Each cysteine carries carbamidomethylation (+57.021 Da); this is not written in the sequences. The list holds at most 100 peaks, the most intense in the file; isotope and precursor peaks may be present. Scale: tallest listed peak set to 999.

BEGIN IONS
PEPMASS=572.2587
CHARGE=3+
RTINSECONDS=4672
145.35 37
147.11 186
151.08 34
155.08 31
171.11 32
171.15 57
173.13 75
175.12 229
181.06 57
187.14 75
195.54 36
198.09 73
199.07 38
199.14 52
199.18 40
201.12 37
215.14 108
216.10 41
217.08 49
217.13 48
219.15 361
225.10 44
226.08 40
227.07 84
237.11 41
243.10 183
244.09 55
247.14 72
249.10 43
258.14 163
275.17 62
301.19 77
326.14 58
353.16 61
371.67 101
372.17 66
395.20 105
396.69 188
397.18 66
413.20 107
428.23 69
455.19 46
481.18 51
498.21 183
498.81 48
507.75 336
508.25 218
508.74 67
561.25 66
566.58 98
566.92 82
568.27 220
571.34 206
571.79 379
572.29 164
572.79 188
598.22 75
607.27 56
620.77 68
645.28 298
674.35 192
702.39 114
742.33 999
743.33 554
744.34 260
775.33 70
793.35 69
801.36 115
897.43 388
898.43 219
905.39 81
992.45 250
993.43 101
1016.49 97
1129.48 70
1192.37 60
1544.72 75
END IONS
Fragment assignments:
175.12  y1 +R
498.21  y3 +CY
645.28  y4 +F
742.33  y5 +P
371.67  y5^2
905.39  y6 +Y
1129.48  y8 +HS
244.09  b2 +QD
481.18  y3-17
620.77  y9-17^2
226.08  b2-18
227.07  b2-17
568.27  b5-18
793.35  b7-17
396.69  b7-18^2
216.10  a2
566.58  parent-17^3
187.14  int(TI-28)
199.07  int(DT-18)
215.14  int(TI)
217.08  int(DT)
225.10  int(HS)
372.17  y5^2 isotope
566.92  parent-17^3 isotope
743.33  y5 isotope
744.34  y5 2nd isotope
Peptide call: QDTIQHSYPFCYR, 0.98
Modified residues: only the fixed ones
Molecular formula: C76H107N21O23S
Calculated monoisotopic mass: 1713.7569 Da
Error: -1.6 ppm
Backbone bonds with an ion: 7 of 12
Protein match: Isoleucine--tRNA ligase (ileS, Q6MKX0)
Protein positions: 394-406
Order not fixed by the main ion series: Q1-D2, T3-Q5, H6-S7, C11-Y12

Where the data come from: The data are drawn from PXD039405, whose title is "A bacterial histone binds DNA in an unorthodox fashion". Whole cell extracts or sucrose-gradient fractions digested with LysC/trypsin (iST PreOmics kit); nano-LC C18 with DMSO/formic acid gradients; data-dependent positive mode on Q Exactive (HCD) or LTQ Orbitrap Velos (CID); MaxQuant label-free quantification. Digestion protease: trypsin. The spectra were recorded with HCD fragmentation.